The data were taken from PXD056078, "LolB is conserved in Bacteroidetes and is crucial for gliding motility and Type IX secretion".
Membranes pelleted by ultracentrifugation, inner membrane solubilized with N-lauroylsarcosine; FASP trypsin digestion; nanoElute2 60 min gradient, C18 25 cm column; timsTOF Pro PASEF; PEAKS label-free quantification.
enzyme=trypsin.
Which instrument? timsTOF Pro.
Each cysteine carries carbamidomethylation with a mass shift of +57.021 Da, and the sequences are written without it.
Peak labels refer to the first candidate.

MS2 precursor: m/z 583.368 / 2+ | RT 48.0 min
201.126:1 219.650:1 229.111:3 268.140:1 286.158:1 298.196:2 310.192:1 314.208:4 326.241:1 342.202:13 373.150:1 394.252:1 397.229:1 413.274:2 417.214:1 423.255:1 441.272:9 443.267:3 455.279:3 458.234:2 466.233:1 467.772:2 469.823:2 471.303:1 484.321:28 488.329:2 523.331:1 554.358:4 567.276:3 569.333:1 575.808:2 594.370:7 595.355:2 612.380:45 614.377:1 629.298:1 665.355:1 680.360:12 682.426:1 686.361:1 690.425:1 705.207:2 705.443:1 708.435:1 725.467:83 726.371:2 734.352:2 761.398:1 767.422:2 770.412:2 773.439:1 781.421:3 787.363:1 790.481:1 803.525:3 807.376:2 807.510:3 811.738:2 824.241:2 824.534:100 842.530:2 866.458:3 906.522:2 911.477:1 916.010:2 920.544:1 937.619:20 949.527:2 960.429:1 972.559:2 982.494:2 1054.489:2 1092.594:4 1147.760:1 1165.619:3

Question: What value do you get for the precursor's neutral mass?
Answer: Neutral mass: 1164.721 Da; formula: (m/z − 1.00728) × 2.

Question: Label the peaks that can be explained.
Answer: 824.534 y7 | 725.467 y6 | 612.380 y5 | 484.321 y4 | 937.619 y8 | 342.202 b3 | 441.272 b4 | 554.358 b5 | 314.208 a3 | 807.510 y7-NH3 | 595.355 y5-NH3 | 413.274 a4 | 201.126 a2 | 326.241 internal-LIV | 708.435 y6-NH3 | 423.255 b4-H2O | 682.426 b6

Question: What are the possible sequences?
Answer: DLIVIQPLVR, probability 99%